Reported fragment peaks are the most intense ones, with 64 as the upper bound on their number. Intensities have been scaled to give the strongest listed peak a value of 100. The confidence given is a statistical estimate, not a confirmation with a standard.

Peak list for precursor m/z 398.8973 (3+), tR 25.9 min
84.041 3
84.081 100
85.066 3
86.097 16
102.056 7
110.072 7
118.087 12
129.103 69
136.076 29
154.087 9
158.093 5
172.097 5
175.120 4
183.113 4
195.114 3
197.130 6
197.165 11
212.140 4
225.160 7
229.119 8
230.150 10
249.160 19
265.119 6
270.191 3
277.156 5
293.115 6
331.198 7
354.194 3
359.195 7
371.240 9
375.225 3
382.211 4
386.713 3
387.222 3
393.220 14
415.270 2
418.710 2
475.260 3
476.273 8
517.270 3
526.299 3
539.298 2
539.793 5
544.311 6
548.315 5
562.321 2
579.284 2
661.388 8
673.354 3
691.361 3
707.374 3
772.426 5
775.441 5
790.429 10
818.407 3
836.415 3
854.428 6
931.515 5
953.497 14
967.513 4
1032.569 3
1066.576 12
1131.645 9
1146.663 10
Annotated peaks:
118.087 y1
375.225 y3
476.273 y4
661.388 y6
331.198 y6++
790.429 y7
953.497 y8
1066.576 y9
539.298 b9++
229.119 y2-H2O
772.426 y7-H2O
386.713 y7-H2O++
225.160 b2-NH3
517.270 b4-NH3
931.515 b8-NH3
393.220 prec-NH3+++
359.195 int(TKE)
415.270 int(GKTK)
84.081 K-NH3 immonium
86.097 L/I immonium
102.056 E immonium
136.076 Y immonium
Top hit: KLYEGKTKEV
Estimated confidence: 0.99
Competing matches: none
PTMs: none; Theoretical neutral mass: 1193.6656 Da; Explained intensity: 50%; Backbone bonds with an ion: 7 of 9; From protein: Bifunctional phosphoribosylaminoimidazole carboxylase/phosphoribosylaminoimidazole succinocarboxamide synthetase (PAICS, P22234); Observed mass: 1193.670 Da; Order taken from the database: G5-K6, K8-E9

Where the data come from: This sample is of Homo sapiens origin. Keep in mind that nobody digested this sample with a protease before measuring it. Analysis was carried out on orbitrap.